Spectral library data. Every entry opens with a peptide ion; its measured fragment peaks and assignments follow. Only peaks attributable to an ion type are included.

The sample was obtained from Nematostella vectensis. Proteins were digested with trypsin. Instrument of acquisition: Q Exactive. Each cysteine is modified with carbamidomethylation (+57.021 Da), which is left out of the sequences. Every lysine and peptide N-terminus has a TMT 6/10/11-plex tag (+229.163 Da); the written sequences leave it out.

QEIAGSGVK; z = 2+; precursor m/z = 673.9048
230.169:999 = tag ion
487.270:707 = b2
747.452:472 = y6
376.274:463 = y1
600.353:402 = b3
676.416:402 = y5
358.227:401 = b1
989.580:284 = y8
671.390:278 = b4
860.536:273 = y7
532.363:198 = y3
872.463:161 = b7
971.531:156 = b8
459.274:155 = a2
330.232:152 = a1
815.444:130 = b6
728.411:125 = b5
619.395:120 = y4
572.358:97 = a3
475.343:85 = y2
943.541:75 = a8
787.448:30 = a6
643.396:26 = a4
854.452:21 = b7-18
Probability correct: 0.99